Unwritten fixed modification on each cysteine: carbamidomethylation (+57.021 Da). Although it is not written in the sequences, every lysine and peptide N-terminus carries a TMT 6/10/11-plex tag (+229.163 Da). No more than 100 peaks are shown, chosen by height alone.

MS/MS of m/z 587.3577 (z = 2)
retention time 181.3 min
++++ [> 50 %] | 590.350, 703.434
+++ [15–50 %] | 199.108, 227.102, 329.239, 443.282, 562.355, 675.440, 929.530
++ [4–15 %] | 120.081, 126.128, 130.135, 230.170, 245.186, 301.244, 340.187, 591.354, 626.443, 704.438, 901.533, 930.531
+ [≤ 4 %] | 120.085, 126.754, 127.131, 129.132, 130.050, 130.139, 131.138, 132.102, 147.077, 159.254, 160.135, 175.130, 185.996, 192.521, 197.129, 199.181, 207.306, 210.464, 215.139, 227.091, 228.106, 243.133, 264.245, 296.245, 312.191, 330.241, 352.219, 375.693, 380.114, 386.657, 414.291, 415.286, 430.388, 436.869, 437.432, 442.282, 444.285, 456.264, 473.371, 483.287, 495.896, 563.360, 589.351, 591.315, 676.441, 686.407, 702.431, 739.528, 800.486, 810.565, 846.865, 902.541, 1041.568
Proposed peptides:
1. VNFLPEII (confident, 99%)
Modifications: only the fixed ones
Molecular formula: C54[13C]4H93N10[15N]O14
Error: +0.0 ppm
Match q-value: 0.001
Measured neutral mass: 1172.701 Da
Peptide ends: one end was not made by the enzyme
Order not shown by the fragments: none
Peak annotations: 132.102 (y_1), 245.186 (y_2), 329.239 (b_1), 443.282 (b_2), 590.350 (b_3), 703.434 (b_4), 800.486 (b_5), 929.530 (b_6), 686.407 (b_4-17), 301.244 (a_1), 415.286 (a_2), 562.355 (a_3), 675.440 (a_4), 901.533 (a_6), 199.108 (internal-PE-28), 215.139 (internal-EI-28), 227.102 (internal-PE), 243.133 (internal-EI), 340.187 (internal-LPE), 120.081 (F immonium), 230.170 (cleaved tag), 126.128 (tag reporter), 127.131 (tag reporter), 129.132 (tag reporter), 130.135 (tag reporter), 130.139 (tag reporter), 131.138 (tag reporter), 228.106 (internal-PE isotope), 330.241 (b_1 isotope), 444.285 (b_2 isotope), 563.360 (a_3 isotope), 591.354 (b_3 isotope), 676.441 (a_4 isotope), 704.438 (b_4 isotope), 902.541 (a_6 isotope), 930.531 (b_6 isotope)

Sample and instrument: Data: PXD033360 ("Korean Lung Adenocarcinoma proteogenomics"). Taxonomy: Homo sapiens. Experimental condition: material: lung tissue; clinical group: never-smoker lung adenocarcinoma without EGFR or ALK alteration; extract: tryptic peptides, high-pH reversed-phase fraction, global proteome; fraction: 13. The peptides result from digestion with trypsin. Fragment spectra were generated by HCD and measured on Q Exactive.